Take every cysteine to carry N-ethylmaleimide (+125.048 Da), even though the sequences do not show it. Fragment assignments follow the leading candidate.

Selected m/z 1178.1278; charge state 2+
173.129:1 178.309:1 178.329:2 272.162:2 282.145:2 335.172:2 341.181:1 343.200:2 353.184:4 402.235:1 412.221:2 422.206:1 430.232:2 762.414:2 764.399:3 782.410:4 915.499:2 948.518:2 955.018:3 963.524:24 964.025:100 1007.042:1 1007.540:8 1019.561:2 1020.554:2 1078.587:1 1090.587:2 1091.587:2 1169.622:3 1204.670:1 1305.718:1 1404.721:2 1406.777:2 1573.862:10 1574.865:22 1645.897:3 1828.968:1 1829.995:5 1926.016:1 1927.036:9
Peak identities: 762.414 = y8, 948.518 = y10 +SV, 1019.561 = y11 +A, 1090.587 = y12 +A, 1573.862 = y17, 1828.968 = y20 +PSA, 1926.016 = y21 +P, 963.524 = y21 2+, 1007.042 = y22 2+ +S, 272.162 = b3 +SLA, 343.200 = b4 +A, 430.232 = b5 +S, 782.410 = b9, 955.018 = y21-NH3 2+, 412.221 = b5-H2O, 764.399 = b9-H2O, 173.129 = a2, 402.235 = a5, 1169.622 = precursor-NH3 2+, 282.145 = int SPP, 341.181 = int APAT, 353.184 = int ASPP, 1091.587 = y12 isotope
Plausible peptides:
#1 SLAASPPSAPATTLAASVASASSALR - 90%
PTMs: none
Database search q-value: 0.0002
Residues whose order the peaks leave open: S1-A3, P7-A9, P10-L14, S17-V18, A19-R26

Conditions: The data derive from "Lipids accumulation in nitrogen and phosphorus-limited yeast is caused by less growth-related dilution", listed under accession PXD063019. Species listed for the study: Yarrowia lipolytica and Rhodotorula toruloides. Conditions of this sample: strain: IFO0880; material: cells; method: label-free data-dependent acquisition, Orbitrap Fusion Lumos. Peptides were generated by digestion with trypsin. These are HCD spectra.